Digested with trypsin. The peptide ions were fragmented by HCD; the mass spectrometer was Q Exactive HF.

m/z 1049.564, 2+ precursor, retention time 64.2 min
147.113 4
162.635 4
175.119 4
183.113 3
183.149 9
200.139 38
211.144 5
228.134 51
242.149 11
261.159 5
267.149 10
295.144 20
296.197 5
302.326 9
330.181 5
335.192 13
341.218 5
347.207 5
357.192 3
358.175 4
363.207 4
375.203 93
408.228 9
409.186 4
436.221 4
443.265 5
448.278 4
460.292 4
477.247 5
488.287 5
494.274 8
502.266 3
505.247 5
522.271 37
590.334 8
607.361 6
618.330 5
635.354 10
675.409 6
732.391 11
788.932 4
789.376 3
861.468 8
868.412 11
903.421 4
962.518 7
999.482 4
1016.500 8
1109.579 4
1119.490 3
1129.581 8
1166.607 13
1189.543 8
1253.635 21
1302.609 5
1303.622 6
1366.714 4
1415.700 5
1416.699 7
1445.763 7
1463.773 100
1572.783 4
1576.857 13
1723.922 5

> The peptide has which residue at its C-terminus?
Lysine, K.

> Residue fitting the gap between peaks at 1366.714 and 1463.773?
Spacing 97.059 -> proline (P), residue mass 97.053.

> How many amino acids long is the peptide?
Length: 19 residues.

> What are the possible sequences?
NIFFLPISGFTGENLISTK
Estimated confidence: secure

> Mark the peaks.
y1 (147.113), y3 (335.192), y4 (448.278), y6 (675.409), y8 (861.468), y9 (962.518), y10 (1109.579), y11 (1166.607), y12 (1253.635), y13 (1366.714), y14 (1463.773), y14++ (732.391), y15 (1576.857), y15++ (788.932), y16 (1723.922), b2 (228.134), b3 (375.203), b4 (522.271), b5 (635.354), y14-H2O (1445.763), b3-H2O (357.192), b3-NH3 (358.175), b4-NH3 (505.247), b5-NH3 (618.330), a2 (200.139), a3 (347.207), a4 (494.274), a5 (607.361), int(LP-CO) (183.149), int(LP) (211.144), int(IF) (261.159), int(FF-CO) (267.149), int(FF) (295.144), int(NLI) (341.218), int(IFF) (408.228), int(PISGF) (502.266)

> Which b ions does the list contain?
b2, b3, b4 and b5.

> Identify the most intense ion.
At m/z 1463.773: y14, corresponding to the last 14 residues (PISGFTGENLISTK), charge 1+.